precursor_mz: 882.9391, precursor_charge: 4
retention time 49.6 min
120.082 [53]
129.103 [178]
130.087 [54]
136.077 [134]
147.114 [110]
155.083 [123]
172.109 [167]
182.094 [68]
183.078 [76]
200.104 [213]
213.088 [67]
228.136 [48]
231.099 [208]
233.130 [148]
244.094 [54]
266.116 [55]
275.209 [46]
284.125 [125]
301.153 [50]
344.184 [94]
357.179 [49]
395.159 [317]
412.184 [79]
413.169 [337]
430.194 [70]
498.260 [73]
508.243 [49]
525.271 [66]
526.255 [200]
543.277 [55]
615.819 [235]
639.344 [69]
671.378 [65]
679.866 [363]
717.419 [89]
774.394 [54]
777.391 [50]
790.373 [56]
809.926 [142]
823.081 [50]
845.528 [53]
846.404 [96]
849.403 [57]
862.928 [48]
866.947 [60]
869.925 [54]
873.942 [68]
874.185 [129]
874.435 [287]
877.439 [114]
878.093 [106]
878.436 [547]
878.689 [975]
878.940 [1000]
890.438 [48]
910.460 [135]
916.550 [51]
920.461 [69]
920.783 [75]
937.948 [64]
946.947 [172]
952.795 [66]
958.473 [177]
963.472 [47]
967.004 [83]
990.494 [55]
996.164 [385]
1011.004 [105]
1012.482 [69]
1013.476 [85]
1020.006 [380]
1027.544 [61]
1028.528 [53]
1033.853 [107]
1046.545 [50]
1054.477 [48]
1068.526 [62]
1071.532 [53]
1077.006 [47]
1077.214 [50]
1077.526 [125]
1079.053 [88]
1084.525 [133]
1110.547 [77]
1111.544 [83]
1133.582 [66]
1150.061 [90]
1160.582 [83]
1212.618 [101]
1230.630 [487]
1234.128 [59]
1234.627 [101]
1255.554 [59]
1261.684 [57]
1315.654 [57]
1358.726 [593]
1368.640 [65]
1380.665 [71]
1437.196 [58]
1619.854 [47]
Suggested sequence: QATEILNEYFYSHLSNPYPSEEAKEELAKK - 99%
Mods: none
Formula: C159H238N38O53
Calculated mass: 3527.7096 Da
Precursor error: +5.0 ppm
Precursor neutral mass: 3527.727 Da
Fragment assignments:
120.082 Imm-F
129.103 y1-H2O
130.087 y1-NH3
136.077 Imm-Y
147.114 y1
172.109 a2
182.094 b2-H2O
183.078 b2-NH3
200.104 b2
213.088 TE-H2O internal
228.136 LN internal
231.099 TE internal
244.094 NE internal
275.209 y2
284.125 b3-NH3
301.153 b3
344.184 TEI internal
357.179 LNE internal
412.184 b4-H2O
413.169 b4-NH3
430.194 b4
525.271 b5-H2O
526.255 b5-NH3
543.277 b5
639.344 b6-NH3
679.866 y12++
717.419 y6
809.926 y14++
823.081 y21+++
846.404 b14-H2O++
866.947 y15++
877.439 y22+++
878.436 prec-H2O++++
878.689 prec-NH3++++
878.940 prec-NH3++++ M+1
910.460 y16++
916.550 y8
920.461 y23+++
946.947 b16-H2O++
958.473 y24+++
967.004 y17++
996.164 y25+++
1033.853 y26+++
1077.006 b18-H2O++
1079.053 y19++
1110.547 y28+++
1160.582 y20++
1234.128 y21++
1234.627 y21++ M+1
1261.684 y11
1315.654 y22++
1358.726 y12
1437.196 y24++

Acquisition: The sample was sourced from Homo sapiens. Proteins were cut into peptides with trypsin. Ion dissociation was performed by HCD.